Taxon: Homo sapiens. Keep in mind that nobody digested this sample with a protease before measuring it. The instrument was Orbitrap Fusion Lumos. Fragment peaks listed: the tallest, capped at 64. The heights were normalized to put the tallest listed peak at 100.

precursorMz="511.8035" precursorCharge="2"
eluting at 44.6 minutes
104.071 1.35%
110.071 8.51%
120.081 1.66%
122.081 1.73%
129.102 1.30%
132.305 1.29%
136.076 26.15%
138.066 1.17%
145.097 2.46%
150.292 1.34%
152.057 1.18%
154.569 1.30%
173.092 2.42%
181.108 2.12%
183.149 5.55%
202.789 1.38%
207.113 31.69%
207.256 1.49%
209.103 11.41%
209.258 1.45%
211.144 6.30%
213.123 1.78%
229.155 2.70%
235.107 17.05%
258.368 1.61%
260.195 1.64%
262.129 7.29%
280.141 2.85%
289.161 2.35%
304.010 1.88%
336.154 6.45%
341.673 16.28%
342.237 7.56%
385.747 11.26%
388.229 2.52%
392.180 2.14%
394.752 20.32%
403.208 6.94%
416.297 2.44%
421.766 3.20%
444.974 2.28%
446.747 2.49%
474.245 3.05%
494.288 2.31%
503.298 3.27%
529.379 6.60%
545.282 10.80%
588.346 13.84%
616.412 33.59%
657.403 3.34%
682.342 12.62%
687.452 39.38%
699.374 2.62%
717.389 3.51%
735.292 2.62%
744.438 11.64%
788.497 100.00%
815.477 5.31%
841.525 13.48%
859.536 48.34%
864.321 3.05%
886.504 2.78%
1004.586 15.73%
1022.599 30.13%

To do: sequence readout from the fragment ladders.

For the precursor at m/z 511.8035 in charge state 2+, the neutral mass is 1021.592 Da.

For the y series, read from the C-terminus and start from water plus a proton (19.018):
y2 260.195: +241.177 = a gap, perhaps K + L/I
y3 416.297: +156.102 = R
y4 529.379: +113.082 = L/I
y5 616.412: +87.033 = S
y6 687.452: +71.040 = A
y7 788.497: +101.045 = T
y8 859.536: +71.039 = A
Gap from the last y ion to MH+: 163.06 = Y

Here is the b series, read from the N-terminus and starting from a proton (1.007):
b2 235.107: +234.100 = a gap, perhaps A + Y, or F + S, or H + P
b3 336.154: +101.047 = T

These singly charged ions give only part of the sequence: YATASLR<gap 241.177>. Read L as L or I.

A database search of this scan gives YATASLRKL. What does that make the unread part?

241.177 Da is KL, whose residues add up to 241.179.
Total: 1021.592 Da calculated, 1021.592 Da from the precursor.

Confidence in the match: secure, 99%
Assigned peaks:
  136.076 Y immonium
  145.097 internal AT-CO
  173.092 internal AT
  207.113 a2
  235.107 b2
  260.195 y2
  336.154 b3
  385.747 y7-H2O(2+)
  394.752 y7(2+)
  416.297 y3
  529.379 y4
  616.412 y5
  687.452 y6
  788.497 y7
  841.525 y8-H2O
  859.536 y8
  1022.599 parent